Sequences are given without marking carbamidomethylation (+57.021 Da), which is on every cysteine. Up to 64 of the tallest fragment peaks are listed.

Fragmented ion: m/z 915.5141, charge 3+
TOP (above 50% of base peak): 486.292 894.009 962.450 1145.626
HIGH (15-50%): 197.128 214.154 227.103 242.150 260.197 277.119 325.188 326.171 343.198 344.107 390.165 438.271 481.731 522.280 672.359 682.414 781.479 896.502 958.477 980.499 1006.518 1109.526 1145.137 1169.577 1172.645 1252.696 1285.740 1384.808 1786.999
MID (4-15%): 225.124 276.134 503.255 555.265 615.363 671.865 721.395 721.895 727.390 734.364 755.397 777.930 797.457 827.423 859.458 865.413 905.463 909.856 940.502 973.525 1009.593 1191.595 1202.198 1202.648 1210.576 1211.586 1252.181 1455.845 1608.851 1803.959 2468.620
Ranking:
#1 QLTLPEYLPPHAVIYIDVPVPEIK, probability 99%
PTMs: none
Precursor mass error: +0.2 ppm
Explained intensity: 55%
Bonds covered: 13 of 23
Order taken from the database: Q1-L2, P5-L8, P9-H11, I14-Y15, P19-V20, P21-E22, I23-K24
Assigned peaks:
197.128	VP internal
214.154	a2
225.124	b2-NH3
227.103	PE internal
242.150	b2
260.197	y2
325.188	b3-H2O
326.171	b3-NH3
343.198	b3
390.165	PEY internal
438.271	b4-H2O
486.292	y4
615.363	PPHAVI internal
671.865	b12-H2O²⁺
672.359	b12-NH3²⁺
682.414	y6
721.395	b13-H2O²⁺
721.895	b13-H2O²⁺ M+1
777.930	b14-H2O²⁺
781.479	y7
827.423	b7-H2O
894.009	y16²⁺
896.502	y8
973.525	b17-H2O²⁺
1009.593	y9
1145.137	y20²⁺
1285.740	y11
1384.808	y12
1455.845	y13
1786.999	y16

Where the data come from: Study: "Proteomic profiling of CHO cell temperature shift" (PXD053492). The sample was sourced from Cricetulus griseus. Digestion was done with trypsin. Recorded with HCD fragmentation (instrument: Orbitrap Eclipse).